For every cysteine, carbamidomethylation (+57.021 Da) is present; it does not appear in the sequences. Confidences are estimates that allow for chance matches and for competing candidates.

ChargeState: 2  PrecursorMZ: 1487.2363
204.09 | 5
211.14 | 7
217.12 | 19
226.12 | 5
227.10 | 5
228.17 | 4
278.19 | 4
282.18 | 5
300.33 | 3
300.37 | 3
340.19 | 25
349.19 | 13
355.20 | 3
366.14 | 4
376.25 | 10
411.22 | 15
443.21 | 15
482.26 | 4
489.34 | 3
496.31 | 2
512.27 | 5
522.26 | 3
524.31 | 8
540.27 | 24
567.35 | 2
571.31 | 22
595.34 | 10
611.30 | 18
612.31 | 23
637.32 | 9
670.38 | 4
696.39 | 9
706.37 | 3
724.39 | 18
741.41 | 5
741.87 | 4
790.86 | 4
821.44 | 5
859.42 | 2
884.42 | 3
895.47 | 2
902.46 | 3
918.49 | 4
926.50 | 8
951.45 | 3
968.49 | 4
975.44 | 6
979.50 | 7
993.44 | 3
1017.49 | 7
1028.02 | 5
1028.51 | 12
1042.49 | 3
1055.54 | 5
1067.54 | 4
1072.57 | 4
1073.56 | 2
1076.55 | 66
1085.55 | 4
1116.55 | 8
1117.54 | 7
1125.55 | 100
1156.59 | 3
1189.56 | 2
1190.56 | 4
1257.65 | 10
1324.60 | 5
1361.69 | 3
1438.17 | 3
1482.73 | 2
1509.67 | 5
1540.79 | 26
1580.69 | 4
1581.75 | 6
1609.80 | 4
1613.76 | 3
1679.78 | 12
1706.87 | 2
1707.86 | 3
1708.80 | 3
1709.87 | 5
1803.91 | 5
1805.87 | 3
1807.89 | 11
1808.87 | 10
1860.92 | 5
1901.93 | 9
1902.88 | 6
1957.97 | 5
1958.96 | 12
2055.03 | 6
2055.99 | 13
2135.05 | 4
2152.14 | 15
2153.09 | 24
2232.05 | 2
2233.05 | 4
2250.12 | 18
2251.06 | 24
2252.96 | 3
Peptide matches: {"ALPLEAEPPPGPPS[+79.9663]PSVTTEGQAVKPEPT": "98%"}
Theoretical neutral mass: 2972.4420 Da
Precursor error: +5.4 ppm
Backbone bonds with an ion: 17 of 28
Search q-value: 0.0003
Source protein: Zinc finger protein 276 (ZNF276, Q8N554)
Location: 586-614
Taxon: Homo sapiens
Order not fixed by the main ion series: A1-P3, L4-E5, P10-G11, P12-S14, P15-V17, G21-Q22, P26-E27, P28-T29
Matched peaks:
211.14  internal LP
217.12  y2
227.10  internal EP
228.17  internal VK
282.18  b3
340.19  internal PLE
349.19  internal PPPG
355.20  internal KPE
411.22  internal PLEA
443.21  y4
496.31  a5
524.31  b5
540.27  internal PLEAE
567.35  a6
571.31  y5
595.34  b6
637.32  internal PLEAEP
670.38  y6
696.39  a7
706.37  b7-H2O
724.39  b7
741.41  y7
821.44  b8
902.46  y18-H3PO4(2+)
918.49  b9
926.50  y9
951.45  y18(2+)
979.50  y20-H3PO4(2+)
1028.02  y21-H3PO4(2+)
1055.54  y10
1072.57  b11
1076.55  y22-H3PO4(2+)
1116.55  y22-H2O(2+)
1125.55  y22(2+)
1156.59  y11
1257.65  y12
1540.79  y15
1609.80  y16-H3PO4
1706.87  y17-H3PO4
1803.91  y18-H3PO4
1860.92  y19-H3PO4
1957.97  y20-H3PO4
2055.03  y21-H3PO4
2055.99  y20
2135.05  b22-H3PO4
2232.05  y22-H2O
2233.05  b22

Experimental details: Sample organism: Homo sapiens. Proteolysis was carried out with trypsin. Peptides were fragmented with HCD and the spectra were recorded on Q Exactive HF-X.